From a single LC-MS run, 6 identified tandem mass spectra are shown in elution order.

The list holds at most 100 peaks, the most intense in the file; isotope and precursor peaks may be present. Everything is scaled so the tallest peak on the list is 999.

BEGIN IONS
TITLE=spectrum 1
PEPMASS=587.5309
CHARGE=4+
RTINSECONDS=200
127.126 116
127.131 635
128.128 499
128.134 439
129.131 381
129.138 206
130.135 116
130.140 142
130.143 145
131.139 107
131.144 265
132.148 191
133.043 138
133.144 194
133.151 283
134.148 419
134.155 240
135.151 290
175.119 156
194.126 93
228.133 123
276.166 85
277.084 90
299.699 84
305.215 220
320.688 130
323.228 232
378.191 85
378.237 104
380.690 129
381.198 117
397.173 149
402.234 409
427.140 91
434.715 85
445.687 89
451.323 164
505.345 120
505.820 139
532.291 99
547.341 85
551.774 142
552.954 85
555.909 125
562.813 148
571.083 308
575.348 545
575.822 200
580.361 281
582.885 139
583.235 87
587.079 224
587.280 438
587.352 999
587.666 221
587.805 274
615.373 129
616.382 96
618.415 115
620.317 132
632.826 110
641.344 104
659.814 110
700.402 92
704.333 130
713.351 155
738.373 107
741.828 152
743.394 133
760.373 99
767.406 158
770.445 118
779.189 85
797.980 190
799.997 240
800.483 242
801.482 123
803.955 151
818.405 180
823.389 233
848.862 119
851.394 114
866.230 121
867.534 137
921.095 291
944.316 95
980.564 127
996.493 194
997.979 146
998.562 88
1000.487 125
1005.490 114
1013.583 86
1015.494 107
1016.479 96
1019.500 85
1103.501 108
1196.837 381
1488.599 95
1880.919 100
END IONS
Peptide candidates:
1. (+304.21)-ADEAC(+57.02)APDTESNMAEK(+304.21) (prob. 90%)
Peak identities: tag reporter 127.126, tag reporter 127.131, tag reporter 128.128, tag reporter 128.134, tag reporter 129.131, tag reporter 129.138, tag reporter 130.135, tag reporter 130.140, tag reporter 130.143, tag reporter 131.139, tag reporter 131.144, tag reporter 132.148, C(cam) immonium 133.043, tag reporter 133.144, tag reporter 133.151, tag reporter 134.148, tag reporter 134.155, tag reporter 135.151, intact tag 305.215, y1 451.323, y2 580.361, y10²⁺ 713.351, b5 851.394

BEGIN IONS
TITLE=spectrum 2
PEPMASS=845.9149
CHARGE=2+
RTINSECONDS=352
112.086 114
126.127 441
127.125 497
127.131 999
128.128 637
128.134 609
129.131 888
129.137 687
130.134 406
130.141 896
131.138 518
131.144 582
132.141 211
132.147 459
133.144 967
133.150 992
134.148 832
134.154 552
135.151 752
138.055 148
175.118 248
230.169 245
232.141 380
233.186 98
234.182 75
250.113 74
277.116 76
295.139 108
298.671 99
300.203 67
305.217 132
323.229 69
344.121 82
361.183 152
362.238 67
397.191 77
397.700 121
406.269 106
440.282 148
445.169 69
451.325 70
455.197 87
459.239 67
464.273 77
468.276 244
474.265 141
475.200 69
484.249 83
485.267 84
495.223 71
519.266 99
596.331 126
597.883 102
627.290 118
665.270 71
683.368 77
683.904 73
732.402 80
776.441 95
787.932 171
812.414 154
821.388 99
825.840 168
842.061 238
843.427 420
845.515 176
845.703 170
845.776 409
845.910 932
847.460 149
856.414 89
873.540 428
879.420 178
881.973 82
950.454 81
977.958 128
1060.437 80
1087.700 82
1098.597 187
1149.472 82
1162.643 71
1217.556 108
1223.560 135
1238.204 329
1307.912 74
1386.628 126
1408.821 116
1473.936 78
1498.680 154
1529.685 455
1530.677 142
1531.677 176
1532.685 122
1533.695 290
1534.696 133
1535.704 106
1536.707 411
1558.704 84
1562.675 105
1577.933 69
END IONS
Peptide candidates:
1. (+304.21)-YQSEFEEIEGR (prob. 99%)
Peak identities: R-NH3 immonium 112.086, tag reporter 126.127, tag reporter 127.125, tag reporter 127.131, tag reporter 128.128, tag reporter 128.134, tag reporter 129.131, tag reporter 129.137, tag reporter 130.134, tag reporter 130.141, tag reporter 131.138, tag reporter 131.144, tag reporter 132.141, tag reporter 132.147, tag reporter 133.144, tag reporter 133.150, tag reporter 134.148, tag reporter 134.154, tag reporter 135.151, y1 175.118, y2 232.141, y3 361.183, a1 440.282, b1 468.276, y4 474.265, b2 596.331, b3 683.368, b4 812.414, parent²⁺ 845.910, y7 879.420, b7 1217.556, y10 1223.560, b10-H2O 1498.680

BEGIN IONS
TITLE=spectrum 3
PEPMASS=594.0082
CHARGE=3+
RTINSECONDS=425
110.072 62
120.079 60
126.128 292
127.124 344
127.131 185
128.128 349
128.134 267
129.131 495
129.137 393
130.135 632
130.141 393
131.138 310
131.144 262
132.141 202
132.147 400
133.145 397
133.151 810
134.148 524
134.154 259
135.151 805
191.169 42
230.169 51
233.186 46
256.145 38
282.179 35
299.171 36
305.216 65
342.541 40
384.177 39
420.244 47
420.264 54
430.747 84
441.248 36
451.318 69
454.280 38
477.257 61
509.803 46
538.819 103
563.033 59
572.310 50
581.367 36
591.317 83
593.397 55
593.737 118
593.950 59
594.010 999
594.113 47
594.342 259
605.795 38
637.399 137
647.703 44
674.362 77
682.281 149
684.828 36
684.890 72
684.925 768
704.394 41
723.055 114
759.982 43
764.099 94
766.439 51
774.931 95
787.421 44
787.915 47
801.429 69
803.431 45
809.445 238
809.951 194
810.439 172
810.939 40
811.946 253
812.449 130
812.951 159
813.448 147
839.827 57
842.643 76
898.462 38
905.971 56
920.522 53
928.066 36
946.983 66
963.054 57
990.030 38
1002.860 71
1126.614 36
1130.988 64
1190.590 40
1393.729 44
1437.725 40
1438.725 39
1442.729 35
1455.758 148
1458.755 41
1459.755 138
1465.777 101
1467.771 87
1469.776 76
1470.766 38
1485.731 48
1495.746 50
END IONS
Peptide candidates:
1. (+304.21)-DGNLRPWWK(+304.21) (prob. 90%)
Peak identities: tag reporter 126.128, tag reporter 127.124, tag reporter 127.131, tag reporter 128.128, tag reporter 128.134, tag reporter 129.131, tag reporter 129.137, tag reporter 130.135, tag reporter 130.141, tag reporter 131.138, tag reporter 131.144, tag reporter 132.141, tag reporter 132.147, tag reporter 133.145, tag reporter 133.151, tag reporter 134.148, tag reporter 134.154, tag reporter 135.151, intact tag 305.216, b1 420.244, b5²⁺ 430.747, y1 451.318, b2 477.257, y5²⁺ 538.819, b7²⁺ 572.310, b3 591.317, parent³⁺ 594.010, parent³⁺ 13C 594.342, y2 637.399, b4 704.394, y4 920.522, b7-NH3 1126.614

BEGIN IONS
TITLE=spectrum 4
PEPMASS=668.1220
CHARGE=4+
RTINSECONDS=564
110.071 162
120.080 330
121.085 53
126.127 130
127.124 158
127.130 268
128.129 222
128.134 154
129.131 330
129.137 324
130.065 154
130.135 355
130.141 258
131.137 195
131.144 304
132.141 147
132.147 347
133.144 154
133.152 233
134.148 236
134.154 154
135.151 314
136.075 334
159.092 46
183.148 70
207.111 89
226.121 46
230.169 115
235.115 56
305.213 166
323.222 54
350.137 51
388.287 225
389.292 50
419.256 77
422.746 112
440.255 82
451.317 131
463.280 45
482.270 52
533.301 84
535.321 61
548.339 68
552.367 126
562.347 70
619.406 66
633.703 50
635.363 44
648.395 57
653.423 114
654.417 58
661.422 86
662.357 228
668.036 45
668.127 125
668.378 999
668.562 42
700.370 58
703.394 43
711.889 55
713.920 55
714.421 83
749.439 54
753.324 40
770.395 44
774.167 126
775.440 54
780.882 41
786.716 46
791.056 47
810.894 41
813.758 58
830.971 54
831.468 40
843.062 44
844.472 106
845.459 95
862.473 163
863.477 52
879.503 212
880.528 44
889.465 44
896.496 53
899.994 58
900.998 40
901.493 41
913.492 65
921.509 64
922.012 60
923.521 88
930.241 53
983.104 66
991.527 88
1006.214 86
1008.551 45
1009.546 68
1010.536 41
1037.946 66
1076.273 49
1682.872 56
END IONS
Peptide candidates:
1. (+304.21)-NWGLSFYADK(+304.21)PETTK(+304.21) (prob. 99%)
Peak identities: F immonium 120.080, F immonium 13C 121.085, tag reporter 126.127, tag reporter 127.124, tag reporter 127.130, tag reporter 128.129, tag reporter 128.134, tag reporter 129.131, tag reporter 129.137, tag reporter 130.135, tag reporter 130.141, tag reporter 131.137, tag reporter 131.144, tag reporter 132.141, tag reporter 132.147, tag reporter 133.144, tag reporter 133.152, tag reporter 134.148, tag reporter 134.154, tag reporter 135.151, Y immonium 136.075, W immonium 159.092, intact tag 305.213, b1 419.256, y5²⁺ 440.255, y1 451.317, y2 552.367, y3 653.423, b3 662.357, parent⁴⁺ 668.127, y7²⁺ 713.920, y7²⁺ 13C 714.421, y8²⁺ 749.439, b4 775.440, y9²⁺ 830.971, y9²⁺ 13C 831.468, b5-H2O 844.472, b5 862.473, b5 13C 863.477, y5 879.503, b6-H2O 991.527, b6 1009.546

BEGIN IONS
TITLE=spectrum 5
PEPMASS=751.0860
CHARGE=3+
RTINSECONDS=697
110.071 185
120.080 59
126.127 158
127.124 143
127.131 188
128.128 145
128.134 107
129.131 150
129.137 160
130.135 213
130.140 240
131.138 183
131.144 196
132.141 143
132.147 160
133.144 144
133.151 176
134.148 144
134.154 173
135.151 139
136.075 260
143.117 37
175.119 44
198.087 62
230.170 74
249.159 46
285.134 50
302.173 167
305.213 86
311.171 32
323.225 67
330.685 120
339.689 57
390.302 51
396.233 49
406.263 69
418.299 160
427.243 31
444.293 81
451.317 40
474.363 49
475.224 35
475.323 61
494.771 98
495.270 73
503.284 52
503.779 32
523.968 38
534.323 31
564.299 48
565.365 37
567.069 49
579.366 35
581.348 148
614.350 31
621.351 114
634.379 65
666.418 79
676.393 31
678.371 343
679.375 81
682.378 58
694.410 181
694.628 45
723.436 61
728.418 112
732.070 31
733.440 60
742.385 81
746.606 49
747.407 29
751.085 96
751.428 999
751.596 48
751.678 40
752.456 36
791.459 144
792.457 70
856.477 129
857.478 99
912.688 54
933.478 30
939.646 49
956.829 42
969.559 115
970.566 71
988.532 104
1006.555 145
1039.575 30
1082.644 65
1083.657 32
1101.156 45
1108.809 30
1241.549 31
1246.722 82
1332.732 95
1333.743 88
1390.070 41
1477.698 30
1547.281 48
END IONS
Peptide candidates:
1. (+304.21)-TQSGLQSYLLQFHGLVR (prob. 99%)
Peak identities: H immonium 110.071, F immonium 120.080, tag reporter 126.127, tag reporter 127.124, tag reporter 127.131, tag reporter 128.128, tag reporter 128.134, tag reporter 129.131, tag reporter 129.137, tag reporter 130.135, tag reporter 130.140, tag reporter 131.138, tag reporter 131.144, tag reporter 132.141, tag reporter 132.147, tag reporter 133.144, tag reporter 133.151, tag reporter 134.148, tag reporter 134.154, tag reporter 135.151, Y immonium 136.075, y1 175.119, intact tag 305.213, b1 406.263, y4 444.293, b2 534.323, y5 581.348, b3 621.351, b4 678.371, b4 13C 679.375, y6 728.418, parent³⁺ 751.085, b5 791.459, b5 13C 792.457, y7 856.477, y7 13C 857.478, y8 969.559, y8 13C 970.566, b7-H2O 988.532, b7 1006.555, y9 1082.644, y11 1332.732, y11 13C 1333.743

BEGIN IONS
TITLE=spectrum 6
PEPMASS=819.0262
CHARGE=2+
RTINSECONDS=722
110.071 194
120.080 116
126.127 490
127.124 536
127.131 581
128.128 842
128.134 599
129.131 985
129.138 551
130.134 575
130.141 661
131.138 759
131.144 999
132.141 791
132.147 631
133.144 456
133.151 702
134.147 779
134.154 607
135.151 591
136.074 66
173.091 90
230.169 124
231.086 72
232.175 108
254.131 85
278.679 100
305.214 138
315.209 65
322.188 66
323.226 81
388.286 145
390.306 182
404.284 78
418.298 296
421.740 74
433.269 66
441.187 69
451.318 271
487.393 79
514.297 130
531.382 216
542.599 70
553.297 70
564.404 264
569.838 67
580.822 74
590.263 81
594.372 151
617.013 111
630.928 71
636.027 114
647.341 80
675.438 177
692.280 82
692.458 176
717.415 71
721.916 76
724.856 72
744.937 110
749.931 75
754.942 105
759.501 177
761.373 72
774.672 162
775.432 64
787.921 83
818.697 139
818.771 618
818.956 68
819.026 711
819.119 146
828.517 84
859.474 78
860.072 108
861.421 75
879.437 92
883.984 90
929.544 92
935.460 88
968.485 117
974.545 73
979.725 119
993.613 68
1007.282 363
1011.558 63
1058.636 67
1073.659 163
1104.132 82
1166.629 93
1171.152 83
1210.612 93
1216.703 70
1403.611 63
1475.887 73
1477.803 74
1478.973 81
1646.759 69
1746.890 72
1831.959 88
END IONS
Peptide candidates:
1. (+304.21)-ILLDSVQLK(+304.21) (prob. 99%)
Peak identities: tag reporter 126.127, tag reporter 127.124, tag reporter 127.131, tag reporter 128.128, tag reporter 128.134, tag reporter 129.131, tag reporter 129.138, tag reporter 130.134, tag reporter 130.141, tag reporter 131.138, tag reporter 131.144, tag reporter 132.141, tag reporter 132.147, tag reporter 133.144, tag reporter 133.151, tag reporter 134.147, tag reporter 134.154, tag reporter 135.151, intact tag 305.214, a1 390.306, b1 418.298, y1 451.318, b2 531.382, y2 564.404, y3-NH3 675.438, y3 692.458, b4 759.501, parent²⁺ 819.026, b5-H2O 828.517, b7 1073.659

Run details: Species sampled: Homo sapiens. Post-mortem spinal cord tissue from C9orf72 ALS patients treated with the antisense oligonucleotide BIIB078, untreated C9orf72 ALS cases and controls was profiled by global proteomics to assess target engagement and proteome changes. Samples were TMT-multiplexed in two batches, each fractionated offline by high-pH reversed-phase chromatography. Sample details: run type: fraction series; material: spinal cord tissue; extract: high-pH reversed-phase peptide fraction; fraction: 28. For digestion, trypsin was used. The peptide ions were fragmented by HCD; the mass spectrometer was Orbitrap Astral.